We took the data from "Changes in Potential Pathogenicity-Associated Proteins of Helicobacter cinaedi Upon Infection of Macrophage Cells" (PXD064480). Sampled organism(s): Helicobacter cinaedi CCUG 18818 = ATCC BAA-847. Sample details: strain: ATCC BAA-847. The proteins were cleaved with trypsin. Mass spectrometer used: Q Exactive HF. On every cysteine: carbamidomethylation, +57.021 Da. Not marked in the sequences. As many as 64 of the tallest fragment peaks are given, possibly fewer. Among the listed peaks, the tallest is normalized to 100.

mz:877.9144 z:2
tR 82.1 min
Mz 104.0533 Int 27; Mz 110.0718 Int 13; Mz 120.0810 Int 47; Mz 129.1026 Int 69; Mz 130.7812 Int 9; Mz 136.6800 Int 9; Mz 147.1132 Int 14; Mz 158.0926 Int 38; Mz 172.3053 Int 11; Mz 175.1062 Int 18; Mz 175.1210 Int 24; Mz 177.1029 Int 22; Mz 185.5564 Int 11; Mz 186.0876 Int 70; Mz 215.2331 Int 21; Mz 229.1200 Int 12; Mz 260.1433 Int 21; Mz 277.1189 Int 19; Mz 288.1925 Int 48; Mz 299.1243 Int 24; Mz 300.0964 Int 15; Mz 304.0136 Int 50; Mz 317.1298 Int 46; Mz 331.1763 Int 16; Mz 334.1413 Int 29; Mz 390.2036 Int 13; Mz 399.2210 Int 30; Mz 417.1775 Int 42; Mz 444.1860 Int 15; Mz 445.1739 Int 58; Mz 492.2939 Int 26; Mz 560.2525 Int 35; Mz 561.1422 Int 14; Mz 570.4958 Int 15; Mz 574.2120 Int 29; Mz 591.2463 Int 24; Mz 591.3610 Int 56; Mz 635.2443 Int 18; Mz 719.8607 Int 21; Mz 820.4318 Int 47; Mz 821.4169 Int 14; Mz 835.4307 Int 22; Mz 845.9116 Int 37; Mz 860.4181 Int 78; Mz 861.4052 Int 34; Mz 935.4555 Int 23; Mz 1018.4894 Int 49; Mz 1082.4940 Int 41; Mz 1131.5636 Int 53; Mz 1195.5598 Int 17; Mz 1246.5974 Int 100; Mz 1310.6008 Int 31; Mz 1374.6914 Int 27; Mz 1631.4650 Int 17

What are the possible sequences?
NAMKDIM(+15.99)DNDVGIFR, 99%

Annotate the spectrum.
b2: 186.0876
y5: 591.3610
y9-CH4SO: 1018.4894
y7: 820.4318
Imm-F: 120.0810
b3: 317.1298
y9: 1082.4940
a2: 158.0926
p-CH4SO++: 845.9116
b5: 560.2525
y11: 1310.6008
b10-NH3++: 574.2120
Imm-M: 104.0533
y4: 492.2939
y1: 175.1210
y8: 935.4555
y12++: 719.8607
y10: 1195.5598
b3-NH3: 300.0964

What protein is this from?
Fumarate reductase flavoprotein subunit (frdA, A0AAI8MPC7), residues 470 to 484.

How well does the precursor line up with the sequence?
Referenced to the computed m/z of 877.9136, the error is +0.9 ppm.

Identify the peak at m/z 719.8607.
Ion: y12++. m/z: 719.8607. Corresponds to the last 12 residues (KDIMDNDVGIFR), charge 2+.

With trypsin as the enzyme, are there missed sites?
1 (after K4).